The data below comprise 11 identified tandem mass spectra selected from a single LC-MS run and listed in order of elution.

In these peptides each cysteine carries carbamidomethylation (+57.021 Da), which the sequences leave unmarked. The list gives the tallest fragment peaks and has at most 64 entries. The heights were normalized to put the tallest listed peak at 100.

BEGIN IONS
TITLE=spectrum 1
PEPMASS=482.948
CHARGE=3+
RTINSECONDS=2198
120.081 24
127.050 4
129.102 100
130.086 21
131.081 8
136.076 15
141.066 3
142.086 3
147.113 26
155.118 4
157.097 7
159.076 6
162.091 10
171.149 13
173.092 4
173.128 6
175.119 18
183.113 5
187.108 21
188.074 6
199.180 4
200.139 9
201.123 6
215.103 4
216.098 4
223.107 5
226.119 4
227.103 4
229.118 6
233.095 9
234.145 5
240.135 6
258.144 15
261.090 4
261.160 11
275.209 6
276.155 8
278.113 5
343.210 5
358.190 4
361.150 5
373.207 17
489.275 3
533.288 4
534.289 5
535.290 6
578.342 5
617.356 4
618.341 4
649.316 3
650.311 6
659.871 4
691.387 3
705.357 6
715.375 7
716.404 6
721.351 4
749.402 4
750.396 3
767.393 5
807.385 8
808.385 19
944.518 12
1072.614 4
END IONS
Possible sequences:
  KYSRPIVVEVEK (confident, 99%)
Source protein: Peptide methionine sulfoxide reductase MsrA (msrA, Q73PT7)
Fragment annotation:
y1: 147.113
y2: 276.155
y10 2+: 578.342
y11 2+: 659.871
b9: 1072.614
y1-H2O: 129.102
y1-NH3: 130.086
y2-H2O: 258.144
immonium Y: 136.076

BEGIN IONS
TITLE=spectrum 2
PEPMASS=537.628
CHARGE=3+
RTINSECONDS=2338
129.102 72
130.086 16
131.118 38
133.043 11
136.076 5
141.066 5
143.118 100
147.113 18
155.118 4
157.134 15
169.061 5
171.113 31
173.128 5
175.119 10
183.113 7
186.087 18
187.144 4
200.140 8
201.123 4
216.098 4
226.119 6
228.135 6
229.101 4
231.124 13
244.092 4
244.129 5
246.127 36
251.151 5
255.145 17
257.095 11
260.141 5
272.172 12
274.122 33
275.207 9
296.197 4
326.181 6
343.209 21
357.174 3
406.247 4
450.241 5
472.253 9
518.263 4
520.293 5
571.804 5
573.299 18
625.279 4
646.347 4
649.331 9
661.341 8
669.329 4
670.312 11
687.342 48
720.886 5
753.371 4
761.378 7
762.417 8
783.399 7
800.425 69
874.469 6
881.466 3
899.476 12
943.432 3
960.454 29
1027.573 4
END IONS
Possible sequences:
  GLANLDKHIENMKK (confident, 99%)
Source protein: Formate--tetrahydrofolate ligase (fhs, Q73RR6)
Fragment annotation:
y1: 147.113
y2: 275.207
y3: 406.247
y4: 520.293
y5: 649.331
y6: 762.417
y7: 899.476
y7 2+: 450.241
y8: 1027.573
y9 2+: 571.804
y12 2+: 720.886
b2: 171.113
y1-H2O: 129.102
y1-NH3: 130.086
y7-H2O: 881.466
a2: 143.118
int(IEN): 357.174

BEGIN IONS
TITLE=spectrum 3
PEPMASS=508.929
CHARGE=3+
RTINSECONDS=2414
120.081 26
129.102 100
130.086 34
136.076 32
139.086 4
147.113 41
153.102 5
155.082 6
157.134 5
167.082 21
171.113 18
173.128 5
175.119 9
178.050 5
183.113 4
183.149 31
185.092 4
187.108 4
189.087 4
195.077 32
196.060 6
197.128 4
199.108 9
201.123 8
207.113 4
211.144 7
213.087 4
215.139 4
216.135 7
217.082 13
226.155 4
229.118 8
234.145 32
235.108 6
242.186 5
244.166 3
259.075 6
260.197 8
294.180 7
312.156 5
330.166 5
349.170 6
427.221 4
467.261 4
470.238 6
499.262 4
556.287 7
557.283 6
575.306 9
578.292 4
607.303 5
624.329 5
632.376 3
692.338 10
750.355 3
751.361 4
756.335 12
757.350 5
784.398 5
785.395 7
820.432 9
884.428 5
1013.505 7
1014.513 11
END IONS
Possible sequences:
  TPISEIKNM[+15.9949]NSFK (confident, 99%)
Source protein: Aspartyl/glutamyl-tRNA(Asn/Gln) amidotransferase subunit B (gatB, P61348)
Fragment annotation:
y1: 147.113
y2: 294.180
y6: 756.335
y7: 884.428
y8 2+: 499.262
y10 2+: 607.303
b2: 199.108
y1-H2O: 129.102
y1-NH3: 130.086
y5-CH4SO: 578.292
y6-CH4SO: 692.338
y7-CH4SO: 820.432
y8-CH4SO 2+: 467.261
b9-NH3: 1013.505
a2: 171.113
int(ISE-H2O): 312.156
int(ISE): 330.166
int(PISE): 427.221
immonium F: 120.081

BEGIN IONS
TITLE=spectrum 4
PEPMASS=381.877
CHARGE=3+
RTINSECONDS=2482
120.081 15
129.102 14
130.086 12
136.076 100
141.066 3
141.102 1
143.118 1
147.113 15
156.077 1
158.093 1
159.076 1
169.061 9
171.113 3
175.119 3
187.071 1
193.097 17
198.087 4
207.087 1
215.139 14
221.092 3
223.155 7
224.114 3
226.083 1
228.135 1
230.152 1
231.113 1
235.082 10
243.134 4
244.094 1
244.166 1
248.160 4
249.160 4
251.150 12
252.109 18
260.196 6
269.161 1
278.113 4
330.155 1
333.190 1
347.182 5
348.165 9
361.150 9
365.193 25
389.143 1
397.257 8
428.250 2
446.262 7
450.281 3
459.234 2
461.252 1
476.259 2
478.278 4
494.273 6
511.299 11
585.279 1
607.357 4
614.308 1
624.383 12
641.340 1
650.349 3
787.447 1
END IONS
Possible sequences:
  IEGGYLNHLK (confident, 99%)
Source protein: Probable cytosol aminopeptidase (pepA, Q73QZ3)
Fragment annotation:
y1: 147.113
y2: 260.196
y3: 397.257
y4: 511.299
y5: 624.383
y6: 787.447
b2: 243.134
y1-H2O: 129.102
y1-NH3: 130.086
y4-NH3: 494.273
y5-NH3: 607.357
a2: 215.139
int(EG-CO): 159.076
int(EG-H2O): 169.061
int(EG): 187.071
int(GY-CO): 193.097
int(GY): 221.092
int(HL-CO): 223.155
int(NH-CO): 224.114
int(EGG-H2O): 226.083
int(LN): 228.135
int(EGG): 244.094
int(HL): 251.150
int(NH): 252.109
int(GGY): 278.113
int(LNH): 365.193
int(LNHL): 478.278
immonium Y: 136.076

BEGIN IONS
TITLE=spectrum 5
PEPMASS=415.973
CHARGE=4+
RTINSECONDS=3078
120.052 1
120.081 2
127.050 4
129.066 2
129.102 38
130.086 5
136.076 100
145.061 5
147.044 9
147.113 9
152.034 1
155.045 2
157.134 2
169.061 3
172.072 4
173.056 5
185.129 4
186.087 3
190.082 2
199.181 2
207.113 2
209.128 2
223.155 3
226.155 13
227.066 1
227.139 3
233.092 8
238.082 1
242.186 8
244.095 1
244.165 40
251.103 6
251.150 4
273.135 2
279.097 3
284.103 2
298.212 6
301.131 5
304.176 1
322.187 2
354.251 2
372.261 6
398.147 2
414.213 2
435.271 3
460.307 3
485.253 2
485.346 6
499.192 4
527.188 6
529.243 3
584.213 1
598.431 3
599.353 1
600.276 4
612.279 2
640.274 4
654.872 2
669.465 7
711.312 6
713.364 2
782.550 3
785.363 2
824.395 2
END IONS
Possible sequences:
  YDGQDYHLAILKPK (confident, 99%)
Source protein: VWFA domain-containing protein (TDE_2694, Q73J82)
Fragment annotation:
y1: 147.113
y2: 244.165
y3: 372.261
y4: 485.346
y5: 598.431
y6: 669.465
y7: 782.550
y8 2+: 460.307
y10 2+: 599.353
b2: 279.097
y1-H2O: 129.102
y1-NH3: 130.086
y2-H2O: 226.155
y2-NH3: 227.139
y3-H2O: 354.251
y11-NH3 2+: 654.872
a2: 251.103
int(DG-CO): 145.061
int(LA-CO): 157.134
int(DG): 173.056
int(LA): 185.129
int(GQ): 186.087
int(HL-CO): 223.155
int(LK): 242.186
int(QD): 244.095
int(HL): 251.150
int(YH-CO): 273.135
int(LAI): 298.212
int(YH): 301.131
int(HLA): 322.187
int(YHL): 414.213
int(HLAI): 435.271
int(YHLA): 485.253
int(DYHL): 529.243
immonium Y: 136.076

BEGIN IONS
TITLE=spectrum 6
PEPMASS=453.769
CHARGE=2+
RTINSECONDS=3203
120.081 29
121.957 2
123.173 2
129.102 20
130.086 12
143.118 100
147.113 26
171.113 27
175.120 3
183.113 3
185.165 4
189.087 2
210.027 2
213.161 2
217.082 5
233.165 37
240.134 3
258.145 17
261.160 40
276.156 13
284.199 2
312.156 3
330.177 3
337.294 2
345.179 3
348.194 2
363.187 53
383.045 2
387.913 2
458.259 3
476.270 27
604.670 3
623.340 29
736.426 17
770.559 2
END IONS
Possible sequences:
  AVIFISEK (confident, 99%)
Source protein: Peptidase, M24 family protein (TDE_1482, Q73MM6)
Fragment annotation:
y1: 147.113
y2: 276.156
y3: 363.187
y4: 476.270
y5: 623.340
y6: 736.426
b2: 171.113
b3: 284.199
y1-H2O: 129.102
y1-NH3: 130.086
y2-H2O: 258.145
y3-H2O: 345.179
y4-H2O: 458.259
a2: 143.118
int(VI-CO): 185.165
int(SE-CO): 189.087
int(VI): 213.161
int(SE): 217.082
int(IF-CO): 233.165
int(IF): 261.160
int(FIS): 348.194
immonium F: 120.081

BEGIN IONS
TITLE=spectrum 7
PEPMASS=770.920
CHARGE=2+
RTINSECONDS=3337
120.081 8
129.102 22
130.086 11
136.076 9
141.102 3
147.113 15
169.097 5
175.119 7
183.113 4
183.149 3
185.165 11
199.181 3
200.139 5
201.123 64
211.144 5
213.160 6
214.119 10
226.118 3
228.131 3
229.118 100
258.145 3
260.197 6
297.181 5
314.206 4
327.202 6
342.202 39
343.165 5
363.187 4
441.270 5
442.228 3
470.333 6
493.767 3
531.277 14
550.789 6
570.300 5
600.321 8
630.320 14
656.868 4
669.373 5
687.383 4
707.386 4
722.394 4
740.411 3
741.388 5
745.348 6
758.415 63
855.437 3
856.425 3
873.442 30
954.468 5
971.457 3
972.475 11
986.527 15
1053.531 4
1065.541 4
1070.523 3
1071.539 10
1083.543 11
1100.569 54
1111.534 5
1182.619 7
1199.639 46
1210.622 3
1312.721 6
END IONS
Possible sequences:
  DLIVNIDARPASEK (confident, 99%)
Source protein: Adenylate kinase (adk, Q73NP0)
Fragment annotation:
y1: 147.113
y3: 363.187
y5: 531.277
y6: 687.383
y7: 758.415
y8: 873.442
y9: 986.527
y9 2+: 493.767
y10: 1100.569
y10 2+: 550.789
y11: 1199.639
y11 2+: 600.321
y12: 1312.721
y12 2+: 656.868
b2: 229.118
b3: 342.202
b4: 441.270
y1-H2O: 129.102
y1-NH3: 130.086
y2-H2O: 258.145
y6-H2O: 669.373
y7-H2O: 740.411
y7-NH3: 741.388
y8-H2O: 855.437
y10-NH3: 1083.543
y11-NH3: 1182.619
a2: 201.123
a3: 314.206
int(PA-CO): 141.102
int(PA): 169.097
int(IV-CO): 185.165
int(IV): 213.160
int(VN): 214.119
int(IVN): 327.202
int(VNID): 442.228

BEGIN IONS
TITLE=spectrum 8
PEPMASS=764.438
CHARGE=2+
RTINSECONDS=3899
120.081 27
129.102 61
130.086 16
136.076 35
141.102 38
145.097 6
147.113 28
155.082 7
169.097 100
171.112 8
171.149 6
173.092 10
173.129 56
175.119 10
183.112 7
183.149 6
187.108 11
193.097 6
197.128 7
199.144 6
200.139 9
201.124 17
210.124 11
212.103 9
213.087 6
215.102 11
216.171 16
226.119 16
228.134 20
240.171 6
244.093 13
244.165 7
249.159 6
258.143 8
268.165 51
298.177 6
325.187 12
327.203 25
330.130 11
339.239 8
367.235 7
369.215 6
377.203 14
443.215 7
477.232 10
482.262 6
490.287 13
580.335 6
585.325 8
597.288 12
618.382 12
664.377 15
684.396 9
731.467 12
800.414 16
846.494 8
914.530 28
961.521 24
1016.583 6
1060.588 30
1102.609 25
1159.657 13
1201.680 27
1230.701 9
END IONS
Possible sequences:
  SLPAVVDDIKITEK (confident, 99%)
Source protein: DNA topoisomerase 1 (topA, Q73NE5)
Fragment annotation:
y1: 147.113
y3: 377.203
y4: 490.287
y5: 618.382
y6: 731.467
y7: 846.494
y8: 961.521
y9: 1060.588
y10: 1159.657
y10 2+: 580.335
y11: 1230.701
y12 2+: 664.377
b2: 201.124
b3: 298.177
b4: 369.215
y1-H2O: 129.102
y1-NH3: 130.086
y2-H2O: 258.143
b2-H2O: 183.112
a2: 173.129
int(PAV): 268.165
int(VDD): 330.130
int(PAVV): 367.235
int(VDDI): 443.215
int(PAVVD): 482.262
int(PAVVDD): 597.288

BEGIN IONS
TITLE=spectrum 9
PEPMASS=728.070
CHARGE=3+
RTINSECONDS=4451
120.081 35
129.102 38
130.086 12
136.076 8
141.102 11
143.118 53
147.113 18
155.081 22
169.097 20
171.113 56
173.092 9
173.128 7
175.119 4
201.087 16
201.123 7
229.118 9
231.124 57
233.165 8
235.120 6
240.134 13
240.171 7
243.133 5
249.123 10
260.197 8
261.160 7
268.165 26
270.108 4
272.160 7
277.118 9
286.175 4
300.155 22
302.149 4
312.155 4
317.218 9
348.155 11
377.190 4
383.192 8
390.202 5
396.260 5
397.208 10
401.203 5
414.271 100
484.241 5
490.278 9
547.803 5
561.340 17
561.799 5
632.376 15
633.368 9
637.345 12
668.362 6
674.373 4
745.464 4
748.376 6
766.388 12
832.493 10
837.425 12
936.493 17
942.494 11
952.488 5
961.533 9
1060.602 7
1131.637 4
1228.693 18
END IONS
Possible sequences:
  VAEFLEKHPAVESIAFPGLK (confident, 99%)
Source protein: L-methionine gamma-lyase (megL, Q73KL7)
Fragment annotation:
y1: 147.113
y2: 260.197
y3: 317.218
y4: 414.271
y5: 561.340
y6: 632.376
y7: 745.464
y8: 832.493
y9: 961.533
y10: 1060.602
y11: 1131.637
y12: 1228.693
b2: 171.113
b3: 300.155
b10 2+: 561.799
y1-H2O: 129.102
y1-NH3: 130.086
y4-H2O: 396.260
y13-H2O 2+: 674.373
b8-H2O: 936.493
a2: 143.118
a3: 272.160
int(PA-CO): 141.102
int(PG): 155.081
int(PA): 169.097
int(AE-CO): 173.092
int(SI-CO): 173.128
int(AE): 201.087
int(SI): 201.123
int(VE): 229.118
int(FL-CO): 233.165
int(HP): 235.120
int(LE): 243.133
int(EF-CO): 249.123
int(FL): 261.160
int(PAV): 268.165
int(EF): 277.118
int(FPG): 302.149
int(AEF): 348.155
int(EFL): 390.202
int(PAVE): 397.208
int(ESIA): 401.203
int(PAVES): 484.241
immonium F: 120.081

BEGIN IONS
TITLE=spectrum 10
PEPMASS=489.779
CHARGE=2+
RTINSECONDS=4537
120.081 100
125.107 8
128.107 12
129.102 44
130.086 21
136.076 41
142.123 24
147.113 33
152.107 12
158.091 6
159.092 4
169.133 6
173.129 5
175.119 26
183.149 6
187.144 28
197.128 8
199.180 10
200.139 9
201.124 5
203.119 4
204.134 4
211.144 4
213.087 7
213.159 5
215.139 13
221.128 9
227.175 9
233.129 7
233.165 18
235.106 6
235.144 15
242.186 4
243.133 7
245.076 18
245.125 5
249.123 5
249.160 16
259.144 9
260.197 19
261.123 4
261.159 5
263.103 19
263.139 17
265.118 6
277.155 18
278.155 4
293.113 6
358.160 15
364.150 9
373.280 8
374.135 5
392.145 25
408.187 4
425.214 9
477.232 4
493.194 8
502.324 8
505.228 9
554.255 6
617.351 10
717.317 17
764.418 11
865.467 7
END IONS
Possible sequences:
  LTFDELLK (confident, 99%)
Source protein: Trigger factor (tig, Q73M39)
Fragment annotation:
y1: 147.113
y2: 260.197
y3: 373.280
y4: 502.324
y5: 617.351
y6: 764.418
y7: 865.467
b2: 215.139
b4: 477.232
y1-H2O: 129.102
y1-NH3: 130.086
y2-H2O: 242.186
b2-H2O: 197.128
a2: 187.144
int(DEL): 358.160
int(TFD): 364.150
int(FDE-H2O): 374.135
int(FDE): 392.145
int(TFDE): 493.194
int(FDEL): 505.228
immonium F: 120.081

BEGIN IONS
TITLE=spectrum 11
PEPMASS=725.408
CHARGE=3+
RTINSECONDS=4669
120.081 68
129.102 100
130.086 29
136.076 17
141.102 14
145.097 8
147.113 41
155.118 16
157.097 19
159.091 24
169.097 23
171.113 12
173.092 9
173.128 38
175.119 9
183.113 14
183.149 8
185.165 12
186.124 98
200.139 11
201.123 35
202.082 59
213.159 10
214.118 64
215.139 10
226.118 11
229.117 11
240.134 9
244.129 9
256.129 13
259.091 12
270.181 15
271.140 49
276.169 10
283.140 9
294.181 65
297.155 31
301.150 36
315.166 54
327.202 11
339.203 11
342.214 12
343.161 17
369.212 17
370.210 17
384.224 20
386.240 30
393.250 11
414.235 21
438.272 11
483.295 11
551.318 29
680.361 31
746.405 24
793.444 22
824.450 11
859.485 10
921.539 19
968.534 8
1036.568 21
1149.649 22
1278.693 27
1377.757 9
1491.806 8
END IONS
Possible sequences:
  LSNVLGVNVELDKIEGTVFK (confident, 99%)
Source protein: Bacterial extracellular solute-binding protein, family 5 (TDE_2756, Q73J20)
Fragment annotation:
y1: 147.113
y2: 294.181
y3: 393.250
y5: 551.318
y6: 680.361
y7: 793.444
y8: 921.539
y9: 1036.568
y10: 1149.649
y11: 1278.693
y12: 1377.757
y13: 1491.806
y13 2+: 746.405
y15 2+: 824.450
b2: 201.123
b3: 315.166
b4: 414.235
y1-H2O: 129.102
y1-NH3: 130.086
y2-H2O: 276.169
b2-H2O: 183.113
b3-H2O: 297.155
a2: 173.128
a4: 386.240
int(GV): 157.097
int(LG): 171.113
int(VL-CO): 185.165
int(NV-CO): 186.124
int(SN): 202.082
int(VL): 213.159
int(NV): 214.118
int(VE): 229.117
int(DK): 244.129
int(VLG): 270.181
int(GVN): 271.140
int(SNV-H2O): 283.140
int(SNV): 301.150
int(NVL): 327.202
int(NVE): 343.161
int(GVNV): 370.210
int(NVLG): 384.224
immonium F: 120.081

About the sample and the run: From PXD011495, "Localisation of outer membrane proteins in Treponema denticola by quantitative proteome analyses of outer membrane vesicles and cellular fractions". Sampled organism(s): Treponema denticola ATCC 35405. Experimental condition: strain: ATCC 35405. Proteolytic enzyme: trypsin. What were the spectra measured on? Q Exactive.